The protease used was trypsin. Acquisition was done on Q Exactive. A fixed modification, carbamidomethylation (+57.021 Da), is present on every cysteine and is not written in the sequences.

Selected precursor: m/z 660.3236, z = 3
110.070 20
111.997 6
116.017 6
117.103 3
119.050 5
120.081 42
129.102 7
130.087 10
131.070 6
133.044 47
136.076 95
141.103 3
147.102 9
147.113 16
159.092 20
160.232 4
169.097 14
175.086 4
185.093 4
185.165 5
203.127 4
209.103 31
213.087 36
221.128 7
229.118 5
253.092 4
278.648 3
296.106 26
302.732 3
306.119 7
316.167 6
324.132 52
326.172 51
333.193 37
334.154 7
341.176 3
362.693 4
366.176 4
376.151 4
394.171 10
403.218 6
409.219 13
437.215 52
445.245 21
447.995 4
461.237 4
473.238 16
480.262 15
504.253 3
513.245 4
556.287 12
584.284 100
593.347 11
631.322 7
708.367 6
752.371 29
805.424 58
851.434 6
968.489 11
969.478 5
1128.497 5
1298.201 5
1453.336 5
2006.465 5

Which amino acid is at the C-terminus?
Lysine, written K.

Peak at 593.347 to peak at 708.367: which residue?
It works out to 115.020, which fits aspartate (D) (residue mass 115.027).

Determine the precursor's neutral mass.
(m/z − 1.00728) × 3 = 1977.949 Da.

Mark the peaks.
147.113 → y1 +K
333.193 → y2 +W
480.262 → y3 +F
593.347 → y4 +L
708.367 → y5 +D
805.424 → y6 +P
403.218 → y6++
968.489 → y7 +Y
209.103 → b2 +AH
324.132 → b3 +D
437.215 → b4 +I
584.284 → b5 +F
341.176 → b6++ +P
752.371 → b7 +A
851.434 → b8 +V
129.102 → y1-H2O
130.087 → y1-NH3
316.167 → y2-NH3
306.119 → b3-H2O
409.219 → a4
556.287 → a5
141.103 → internal PA-CO
169.097 → internal PA
185.093 → internal PD-CO
213.087 → internal PD
229.118 → internal DI
253.092 → internal HD
326.172 → internal PDL
334.154 → internal FW
366.176 → internal HDI
376.151 → internal YPD
473.238 → internal DIFP
513.245 → internal HDIF
110.070 → immonium H
120.081 → immonium F
133.044 → immonium C(cam)
136.076 → immonium Y
159.092 → immonium W

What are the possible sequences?
AHDIFPAVCYPDLFWK [0.99]

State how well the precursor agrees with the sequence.
Theory gives m/z 660.3222; the error is then +2.1 ppm.

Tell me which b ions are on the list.
b2, b3, b4, b5, b6, b7 and b8.

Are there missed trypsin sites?
Missed sites: 0.

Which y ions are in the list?
y1, y2, y3, y4, y5, y6 and y7.